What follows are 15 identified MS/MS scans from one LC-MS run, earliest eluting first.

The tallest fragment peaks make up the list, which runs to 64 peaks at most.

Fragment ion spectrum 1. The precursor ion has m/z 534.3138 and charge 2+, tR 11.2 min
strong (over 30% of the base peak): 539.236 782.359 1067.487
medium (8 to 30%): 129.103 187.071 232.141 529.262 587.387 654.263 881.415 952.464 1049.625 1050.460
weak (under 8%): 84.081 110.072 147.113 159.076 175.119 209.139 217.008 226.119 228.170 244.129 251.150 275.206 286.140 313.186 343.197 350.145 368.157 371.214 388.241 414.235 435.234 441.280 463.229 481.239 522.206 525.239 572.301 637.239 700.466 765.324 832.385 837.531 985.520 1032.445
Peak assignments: y1 at 147.113; y2 at 275.206; y5 at 587.387; y6 at 700.466; y7 at 837.531; b3 at 368.157; b4 at 481.239; y1-H2O at 129.103; b3-H2O at 350.145; b4-H2O at 463.229; imm(K-NH3) at 84.081; imm(H) at 110.072
ID: ETHLPSKKK
Certainty: 90%
Modifications: none | Chemical formula: C47H82N14O14 | Precursor mass error: -0.4 ppm | Matched intensity: 15% | Source protein: Nucleolar protein 56 (NOP56, O00567) | Observed mass: 1066.613 Da | Order taken from the database: E1-T2, P5-K7

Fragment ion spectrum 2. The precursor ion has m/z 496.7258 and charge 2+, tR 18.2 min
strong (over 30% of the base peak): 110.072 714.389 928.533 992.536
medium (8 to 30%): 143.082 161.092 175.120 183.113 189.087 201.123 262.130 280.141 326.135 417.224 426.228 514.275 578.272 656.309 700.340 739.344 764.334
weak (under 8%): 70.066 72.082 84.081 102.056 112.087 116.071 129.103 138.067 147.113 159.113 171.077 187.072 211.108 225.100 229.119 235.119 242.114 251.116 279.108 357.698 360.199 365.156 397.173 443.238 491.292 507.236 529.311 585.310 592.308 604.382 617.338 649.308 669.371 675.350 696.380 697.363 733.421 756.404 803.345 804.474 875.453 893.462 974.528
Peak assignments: y1 at 175.120; y3 at 360.199; y4 at 507.236; y5 at 578.272; y6 at 649.308; y7 at 764.334; b2 at 229.119; y4-CH4SO at 443.238; y5-CH4SO at 514.275; y6-CH4SO at 585.310; y7-CH4SO at 700.340; b2-H2O at 211.108; b3-H2O at 326.135; b4-H2O at 397.173; a1 at 102.056; a2 at 201.123; imm(V) at 72.082; imm(R-NH3) at 112.087
ID: EVDAAM(ox)NAR
Certainty: 90%
Modifications: oxidation on M6 | Chemical formula: C38H65N13O16S | Precursor mass error: -2.3 ppm | Matched intensity: 19% | Observed mass: 991.437 Da | Order taken from the database: E1-V2, N7-A8

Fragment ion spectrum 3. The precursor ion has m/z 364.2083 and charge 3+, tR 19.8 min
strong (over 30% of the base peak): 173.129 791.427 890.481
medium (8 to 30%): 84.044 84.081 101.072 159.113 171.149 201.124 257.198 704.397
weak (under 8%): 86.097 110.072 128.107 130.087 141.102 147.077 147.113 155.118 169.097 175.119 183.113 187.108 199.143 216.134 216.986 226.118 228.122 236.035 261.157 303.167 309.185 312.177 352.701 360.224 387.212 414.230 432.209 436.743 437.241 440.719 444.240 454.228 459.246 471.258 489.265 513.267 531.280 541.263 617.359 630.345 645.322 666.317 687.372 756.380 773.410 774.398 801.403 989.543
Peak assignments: y1 at 147.113; y2 at 261.157; y3 at 360.224; y4 at 489.265; y5 at 617.359; y5(2+) at 309.185; y6 at 704.397; y6(2+) at 352.701; y7 at 791.427; y8 at 890.481; b2 at 201.124; y1-NH3 at 130.087; y4-H2O at 471.258; y6-NH3 at 687.372; y7-H2O at 773.410; y7-NH3 at 774.398; y7-H2O(2+) at 387.212; y8-H2O(2+) at 436.743; y8-NH3(2+) at 437.241; b2-H2O at 183.113; a2 at 173.129; VS-CO internal at 159.113; VS-H2O internal at 169.097; VV-CO internal at 171.149; VS internal at 187.108; VV internal at 199.143; SK internal at 216.134; SSK internal at 303.167; SSKE internal at 432.209; imm(E-H2O) at 84.044; imm(K-NH3) at 84.081
ID: TVVSSKEVNK
Certainty: 99%
Modifications: none | Chemical formula: C46H83N13O17 | Precursor mass error: +0.1 ppm | Matched intensity: 77% | Source protein: Signal recognition particle 14 kDa protein (SRP14, P37108) | Observed mass: 1089.603 Da | Order taken from the database: T1-V2

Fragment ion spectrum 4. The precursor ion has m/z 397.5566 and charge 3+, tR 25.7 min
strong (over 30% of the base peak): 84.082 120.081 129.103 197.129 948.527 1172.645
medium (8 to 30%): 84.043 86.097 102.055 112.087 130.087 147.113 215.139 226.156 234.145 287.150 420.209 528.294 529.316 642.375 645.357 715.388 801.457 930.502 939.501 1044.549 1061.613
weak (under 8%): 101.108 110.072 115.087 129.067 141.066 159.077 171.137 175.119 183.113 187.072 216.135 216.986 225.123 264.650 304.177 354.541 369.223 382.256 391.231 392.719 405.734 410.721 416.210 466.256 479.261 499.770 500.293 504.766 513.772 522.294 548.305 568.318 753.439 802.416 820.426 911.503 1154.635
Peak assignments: y1 at 147.113; y2 at 234.145; y4 at 420.209; y5 at 548.305; y6 at 645.357; y7 at 801.457; y8 at 948.527; y9 at 1061.613; y9(3+) at 354.541; b8(2+) at 479.261; b9 at 1044.549; y1-H2O at 129.103; y1-NH3 at 130.087; y2-H2O at 216.135; y7-NH3(2+) at 392.719; y8-NH3(2+) at 466.256; b2-H2O at 225.123; b4-H2O at 528.294; b4-H2O(2+) at 264.650; b6-H2O at 753.439; b7-H2O(2+) at 405.734; b8-H2O at 939.501; b9-H2O(2+) at 513.772; a1 at 102.055; a2 at 215.139; GE-CO internal at 159.077; GE internal at 187.072; PK internal at 226.156; FR internal at 304.177; RPK internal at 382.256; imm(E-H2O) at 84.043; imm(K-NH3) at 84.082; imm(L/I) at 86.097; imm(K) at 101.108; imm(R-NH3) at 112.087; imm(F) at 120.081
ID: ELFRPKGESK
Certainty: 99%
Modifications: none | Chemical formula: C53H87N15O16 | Precursor mass error: +2.1 ppm | Matched intensity: 67% | Source protein: DNA damage-binding protein 1 (DDB1, Q16531) | Observed mass: 1189.648 Da | Order taken from the database: G7-E8

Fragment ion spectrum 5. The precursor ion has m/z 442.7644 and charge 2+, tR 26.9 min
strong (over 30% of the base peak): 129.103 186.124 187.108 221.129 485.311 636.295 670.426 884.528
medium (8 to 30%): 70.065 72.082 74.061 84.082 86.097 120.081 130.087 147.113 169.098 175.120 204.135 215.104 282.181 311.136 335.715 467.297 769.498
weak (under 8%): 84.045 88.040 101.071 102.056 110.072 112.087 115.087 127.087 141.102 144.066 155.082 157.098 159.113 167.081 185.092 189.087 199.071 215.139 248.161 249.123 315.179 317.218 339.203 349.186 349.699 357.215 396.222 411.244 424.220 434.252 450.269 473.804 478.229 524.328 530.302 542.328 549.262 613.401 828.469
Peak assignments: y1 at 147.113; y2 at 204.135; y3 at 317.218; y5 at 485.311; y6 at 613.401; y7 at 670.426; y7(2+) at 335.715; y8 at 769.498; b2 at 215.104; y1-H2O at 129.103; y1-NH3 at 130.087; y2-H2O at 186.124; a1 at 88.040; a2 at 187.108; p-NH3(2+) at 434.252; p at 884.528; PA-CO internal at 141.102; VG internal at 157.098; PA internal at 169.098; PAL internal at 282.181; PALG internal at 339.203; imm(P) at 70.065; imm(V) at 72.082; imm(K-NH3) at 84.082; imm(L/I) at 86.097
ID: DVGKPALGK
Certainty: 99%
Modifications: none | Chemical formula: C39H69N11O12 | Precursor mass error: +1.7 ppm | Matched intensity: 70% | Source protein: Protein ELYS (AHCTF1, Q8WYP5) | Observed mass: 883.514 Da | Order taken from the database: P5-A6

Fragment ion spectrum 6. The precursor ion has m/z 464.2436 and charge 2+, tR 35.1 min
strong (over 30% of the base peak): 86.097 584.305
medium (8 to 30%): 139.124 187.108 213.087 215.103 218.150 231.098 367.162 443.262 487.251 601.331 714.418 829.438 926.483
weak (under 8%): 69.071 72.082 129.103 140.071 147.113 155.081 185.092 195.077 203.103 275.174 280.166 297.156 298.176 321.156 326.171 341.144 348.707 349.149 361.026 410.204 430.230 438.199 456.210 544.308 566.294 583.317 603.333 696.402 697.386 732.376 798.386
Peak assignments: y1 at 147.113; y2 at 218.150; y4 at 430.230; y5 at 487.251; y6 at 584.305; y7 at 697.386; b2 at 231.098; y1-H2O at 129.103; y6-H2O at 566.294; b2-H2O at 213.087; b3-H2O at 326.171; a2 at 203.103; PG internal at 155.081; GPDA internal at 341.144; PGPD internal at 367.162; PGPDA internal at 438.199; imm(L/I) at 86.097
ID: ETIPGPDAK
Certainty: 99%
Modifications: none | Chemical formula: C40H66N10O15 | Precursor mass error: +1.9 ppm | Matched intensity: 62% | Source protein: Ribonuclease H2 subunit C (RNASEH2C, Q8TDP1) | Observed mass: 926.473 Da | Order taken from the database: E1-T2, P6-D7
Likely also present: DVIGTPAQK, charge 2, m/z 464.76; its peaks: b2 at 215.103; y2 at 275.174; y4 at 443.262; y5 at 544.308; y6 at 601.331; y7 at 714.418

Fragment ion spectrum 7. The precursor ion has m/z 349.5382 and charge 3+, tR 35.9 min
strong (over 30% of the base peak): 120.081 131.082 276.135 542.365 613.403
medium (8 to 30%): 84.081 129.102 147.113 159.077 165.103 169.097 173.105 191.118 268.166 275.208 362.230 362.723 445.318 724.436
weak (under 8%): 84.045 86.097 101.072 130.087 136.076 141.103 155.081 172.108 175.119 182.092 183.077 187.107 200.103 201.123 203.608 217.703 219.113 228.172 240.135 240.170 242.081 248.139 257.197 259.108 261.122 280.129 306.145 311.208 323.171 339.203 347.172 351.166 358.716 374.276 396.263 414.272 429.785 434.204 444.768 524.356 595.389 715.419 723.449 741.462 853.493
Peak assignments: y1 at 147.113; y2 at 275.208; y3 at 374.276; y4 at 445.318; y5 at 542.365; y6 at 613.403; y7 at 741.462; y8(2+) at 444.768; b2 at 159.077; b3 at 306.145; b4 at 434.204; y1-H2O at 129.102; y1-NH3 at 130.087; y2-H2O at 257.197; y7-NH3 at 724.436; y7-NH3(2+) at 362.723; a2 at 131.082; AP-CO internal at 141.103; AP internal at 169.097; QA-CO internal at 172.108; AF-CO internal at 191.118; QA internal at 200.103; AF internal at 219.113; VK internal at 228.172; APA internal at 240.135; FQ-CO internal at 248.139; PAV internal at 268.166; FQ internal at 276.135; APAV internal at 339.203; AFQ internal at 347.172; PAVK internal at 396.263; imm(Q-NH3) at 84.045; imm(K-NH3) at 84.081; imm(Q) at 101.072; imm(F) at 120.081
ID: SAFQAPAVKK
Certainty: 99%
Modifications: none | Chemical formula: C48H79N13O13 | Precursor mass error: +0.7 ppm | Matched intensity: 82% | Source protein: Translocating chain-associated membrane protein 1 (TRAM1, Q15629) | Observed mass: 1045.593 Da | Order taken from the database: S1-A2

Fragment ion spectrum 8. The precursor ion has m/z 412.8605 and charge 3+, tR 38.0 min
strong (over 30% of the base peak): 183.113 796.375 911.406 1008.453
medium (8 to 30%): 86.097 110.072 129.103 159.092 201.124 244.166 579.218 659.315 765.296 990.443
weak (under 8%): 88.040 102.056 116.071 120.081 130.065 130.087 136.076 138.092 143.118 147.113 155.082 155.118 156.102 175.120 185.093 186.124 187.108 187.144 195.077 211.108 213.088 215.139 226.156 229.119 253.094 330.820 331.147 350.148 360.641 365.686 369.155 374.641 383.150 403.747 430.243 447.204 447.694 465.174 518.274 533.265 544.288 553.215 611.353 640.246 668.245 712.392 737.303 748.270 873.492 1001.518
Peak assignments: y1 at 147.113; y2 at 244.166; y3 at 430.243; y4 at 544.288; y5 at 659.315; y6 at 796.375; y7 at 911.406; y8 at 1008.453; b2 at 229.119; y1-H2O at 129.103; y1-NH3 at 130.087; y2-H2O at 226.156; y7-NH3(2+) at 447.694; y8-H2O at 990.443; b2-H2O at 211.108; a1 at 102.056; a2 at 201.124; PD-CO internal at 185.093; PD internal at 213.088; DH internal at 253.094; PDH internal at 350.148; PDHD internal at 465.174; HDNW internal at 553.215; PDHDN internal at 579.218; PDHDNW internal at 765.296; imm(D) at 88.040; imm(H) at 110.072; imm(W) at 159.092
ID: EVPDHDNWPK
Certainty: 99%
Modifications: none | Chemical formula: C55H77N15O18 | Precursor mass error: +2.1 ppm | Matched intensity: 65% | Source protein: Peroxisomal trans-2-enoyl-CoA reductase (PECR, Q9BY49) | Observed mass: 1235.560 Da | Order taken from the database: E1-V2

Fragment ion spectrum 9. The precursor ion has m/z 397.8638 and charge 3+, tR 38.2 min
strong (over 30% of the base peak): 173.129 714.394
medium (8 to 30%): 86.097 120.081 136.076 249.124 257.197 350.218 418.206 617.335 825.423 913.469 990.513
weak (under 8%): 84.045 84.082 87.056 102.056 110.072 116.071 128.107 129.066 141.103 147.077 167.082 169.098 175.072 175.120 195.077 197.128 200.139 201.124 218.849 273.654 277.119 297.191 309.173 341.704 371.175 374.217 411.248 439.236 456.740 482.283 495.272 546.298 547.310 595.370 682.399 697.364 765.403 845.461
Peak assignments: y1 at 175.120; y3 at 411.248; y4 at 482.283; y5 at 595.370; y6 at 682.399; y6(2+) at 341.704; y7 at 845.461; b2 at 175.072; a2 at 147.077; imm(L/I) at 86.097; imm(H) at 110.072; imm(Y) at 136.076
ID: SSGDYSLAHVR
Certainty: 99%
Modifications: none | Chemical formula: C50H78N16O18 | Precursor mass error: +1.3 ppm | Matched intensity: 16% | Source protein: Serine/threonine-protein kinase D1 (PRKD1, Q15139) | Observed mass: 1190.570 Da | Order taken from the database: G3-D4, H9-V10

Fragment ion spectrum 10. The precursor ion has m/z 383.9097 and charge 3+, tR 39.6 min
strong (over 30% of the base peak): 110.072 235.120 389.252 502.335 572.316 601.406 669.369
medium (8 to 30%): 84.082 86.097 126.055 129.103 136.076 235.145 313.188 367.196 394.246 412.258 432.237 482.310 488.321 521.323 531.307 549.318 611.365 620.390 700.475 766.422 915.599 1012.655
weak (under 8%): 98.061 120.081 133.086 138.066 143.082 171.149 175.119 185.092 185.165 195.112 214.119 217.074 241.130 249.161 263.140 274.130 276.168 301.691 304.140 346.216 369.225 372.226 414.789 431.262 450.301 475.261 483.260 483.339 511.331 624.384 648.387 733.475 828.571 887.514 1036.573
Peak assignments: y3 at 389.252; y4 at 502.335; y5 at 601.406; y6 at 700.475; y7 at 828.571; y7(2+) at 414.789; y8 at 915.599; y9 at 1012.655; b2 at 235.120; b5 at 549.318; b6 at 648.387; y3-NH3 at 372.226; b3-H2O at 304.140; b4-H2O at 432.237; b5-H2O at 531.307; a5 at 521.323; a6 at 620.390; PS internal at 185.092; PSK internal at 313.188; PSKV internal at 412.258; imm(K-NH3) at 84.082; imm(L/I) at 86.097; imm(H) at 110.072
ID: HPSKVVITRL
Certainty: 99%
Modifications: none | Chemical formula: C52H92N16O13 | Precursor mass error: +3.7 ppm | Matched intensity: 54% | Observed mass: 1148.707 Da | Order taken from the database: T8-L10

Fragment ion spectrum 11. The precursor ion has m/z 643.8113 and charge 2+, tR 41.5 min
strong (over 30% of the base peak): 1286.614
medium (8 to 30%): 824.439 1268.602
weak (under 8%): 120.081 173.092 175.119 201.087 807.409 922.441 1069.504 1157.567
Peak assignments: y1 at 175.119; y7 at 824.439; y10 at 1157.567; b2 at 201.087; y7-NH3 at 807.409; y8-NH3 at 922.441; y9-NH3 at 1069.504; a2 at 173.092; p at 1286.614; imm(F) at 120.081
ID: EAFDSTSRFAR
Certainty: 90%
Modifications: none | Chemical formula: C55H83N17O19 | Precursor mass error: +2.3 ppm | Matched intensity: 89% | Source protein: 3-hydroxy-3-methylglutaryl-coenzyme A reductase (HMGCR, P04035) | Observed mass: 1285.608 Da | Order taken from the database: F3-D4, S5-A10

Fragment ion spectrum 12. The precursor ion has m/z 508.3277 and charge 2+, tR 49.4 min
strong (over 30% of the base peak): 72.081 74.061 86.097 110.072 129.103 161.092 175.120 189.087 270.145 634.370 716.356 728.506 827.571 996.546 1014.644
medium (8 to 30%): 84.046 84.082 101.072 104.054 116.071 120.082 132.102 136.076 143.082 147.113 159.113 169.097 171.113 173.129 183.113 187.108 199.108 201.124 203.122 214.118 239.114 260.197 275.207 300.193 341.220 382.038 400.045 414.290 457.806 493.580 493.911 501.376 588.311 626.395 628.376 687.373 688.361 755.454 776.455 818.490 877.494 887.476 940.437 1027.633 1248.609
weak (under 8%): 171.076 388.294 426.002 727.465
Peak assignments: y1 at 147.113; y2 at 275.207; y3 at 388.294; y4 at 501.376; y6 at 728.506; y7 at 827.571; y7(2+) at 414.290; y8(2+) at 457.806; b2 at 189.087; y1-H2O at 129.103; b2-H2O at 171.076; b3-H2O at 270.145; a1 at 74.061; a2 at 161.092; NIL internal at 341.220; imm(V) at 72.081; imm(K-NH3) at 84.082; imm(L/I) at 86.097
ID: TSVNILLKK
Certainty: 99%
Modifications: none | Chemical formula: C46H86N12O13 | Precursor mass error: -2.8 ppm | Matched intensity: 40% | Observed mass: 1014.641 Da | Order taken from the database: N4-I5

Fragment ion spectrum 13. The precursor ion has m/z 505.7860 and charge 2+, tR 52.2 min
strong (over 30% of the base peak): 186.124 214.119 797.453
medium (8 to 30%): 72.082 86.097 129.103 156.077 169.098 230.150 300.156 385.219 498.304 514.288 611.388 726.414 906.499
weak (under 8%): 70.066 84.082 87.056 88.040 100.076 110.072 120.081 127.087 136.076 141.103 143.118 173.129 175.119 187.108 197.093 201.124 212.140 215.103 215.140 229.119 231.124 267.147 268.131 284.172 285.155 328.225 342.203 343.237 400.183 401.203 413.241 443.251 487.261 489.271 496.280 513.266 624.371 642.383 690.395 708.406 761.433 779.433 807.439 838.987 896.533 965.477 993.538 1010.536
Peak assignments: y1 at 156.077; y2 at 284.172; y3 at 385.219; y4 at 498.304; y5 at 611.388; y6 at 726.414; y7 at 797.453; b2 at 214.119; b3 at 285.155; b4 at 400.183; b5 at 513.266; y6-H2O at 708.406; b2-NH3 at 197.093; b3-H2O at 267.147; b3-NH3 at 268.131; a1 at 87.056; a2 at 186.124; DI-CO internal at 201.124; TK-H2O internal at 212.140; LT internal at 215.140; DI internal at 229.119; TK internal at 230.150; ADI internal at 300.156; ILT internal at 328.225; DIL internal at 342.203; LTK internal at 343.237; ADIL internal at 413.241; DILT internal at 443.251; imm(V) at 72.082; imm(K-NH3) at 84.082; imm(L/I) at 86.097; imm(D) at 88.040; imm(H) at 110.072
ID: NVADILTKH
Certainty: 99%
Modifications: none | Chemical formula: C44H75N13O14 | Precursor mass error: +1.8 ppm | Matched intensity: 75% | Source protein: Ankyrin-2 (ANK2, Q01484) | Observed mass: 1009.557 Da | Order taken from the database: N1-V2

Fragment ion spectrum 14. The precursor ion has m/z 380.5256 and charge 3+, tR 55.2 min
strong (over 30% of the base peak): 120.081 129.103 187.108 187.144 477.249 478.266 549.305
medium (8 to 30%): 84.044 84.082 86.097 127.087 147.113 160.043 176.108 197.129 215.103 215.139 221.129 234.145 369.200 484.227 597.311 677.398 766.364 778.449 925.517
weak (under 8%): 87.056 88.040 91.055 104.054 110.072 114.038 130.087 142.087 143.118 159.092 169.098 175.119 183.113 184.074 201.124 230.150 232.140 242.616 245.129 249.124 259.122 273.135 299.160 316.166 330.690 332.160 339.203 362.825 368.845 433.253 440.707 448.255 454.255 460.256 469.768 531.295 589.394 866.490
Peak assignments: y1 at 175.119; y2 at 232.140; y3 at 369.200; y4 at 484.227; y4(2+) at 242.616; y5 at 597.311; y5(2+) at 299.160; y6-NH3 at 766.364; y7-NH3(2+) at 440.707; a2 at 215.139; imm(E-H2O) at 84.044; imm(L/I) at 86.097; imm(N) at 87.056; imm(D) at 88.040; imm(H) at 110.072; imm(W) at 159.092
ID: ELNWLDHGR
Certainty: 90%
Modifications: none | Chemical formula: C50H74N16O15 | Precursor mass error: +2.6 ppm | Matched intensity: 16% | Source protein: Talin-1 (TLN1, Q9Y490) | Observed mass: 1138.555 Da | Order taken from the database: E1-W4

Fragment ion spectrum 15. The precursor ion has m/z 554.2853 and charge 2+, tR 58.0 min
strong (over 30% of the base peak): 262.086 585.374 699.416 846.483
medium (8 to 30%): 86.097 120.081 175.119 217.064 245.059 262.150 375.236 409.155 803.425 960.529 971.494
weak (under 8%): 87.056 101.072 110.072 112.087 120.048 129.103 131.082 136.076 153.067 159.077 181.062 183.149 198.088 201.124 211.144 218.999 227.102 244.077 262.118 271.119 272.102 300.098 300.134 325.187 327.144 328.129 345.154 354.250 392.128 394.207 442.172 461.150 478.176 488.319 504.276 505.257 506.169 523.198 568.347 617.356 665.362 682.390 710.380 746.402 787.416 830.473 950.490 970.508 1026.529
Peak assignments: y1 at 175.119; y2 at 262.150; y3 at 375.236; y4 at 488.319; y5 at 585.374; y6 at 699.416; y7 at 846.483; y8 at 960.529; b2 at 262.086; b3 at 409.155; b4 at 523.198; y5-NH3 at 568.347; y6-NH3 at 682.390; b2-CH4SO at 198.088; b2-H2O at 244.077; b2-NH3 at 245.059; b3-CH4SO at 345.154; b3-NH3 at 392.128; b4-NH3 at 506.169; a1 at 120.048; PI-CO internal at 183.149; IS internal at 201.124; PI internal at 211.144; NF internal at 262.118; NPI internal at 325.187; imm(L/I) at 86.097; imm(N) at 87.056; imm(R-NH3) at 112.087; imm(F) at 120.081
ID: M(ox)NFNPIISR
Certainty: 99%
Modifications: oxidation on M1 | Chemical formula: C48H78N14O14S | Precursor mass error: +1.6 ppm | Matched intensity: 73% | Source protein: NAD(P)H dehydrogenase [quinone] 1 (NQO1, P15559) | Observed mass: 1106.556 Da | Order taken from the database: none

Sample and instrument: Taxonomy: Homo sapiens. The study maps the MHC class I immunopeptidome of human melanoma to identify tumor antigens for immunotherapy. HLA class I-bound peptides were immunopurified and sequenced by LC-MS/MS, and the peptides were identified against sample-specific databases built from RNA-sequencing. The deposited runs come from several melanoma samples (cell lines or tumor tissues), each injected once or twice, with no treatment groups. The sample: extract: MHC class I immunoprecipitated peptides. The experiment did not involve protease digestion of the sample. These spectra were measured on orbitrap.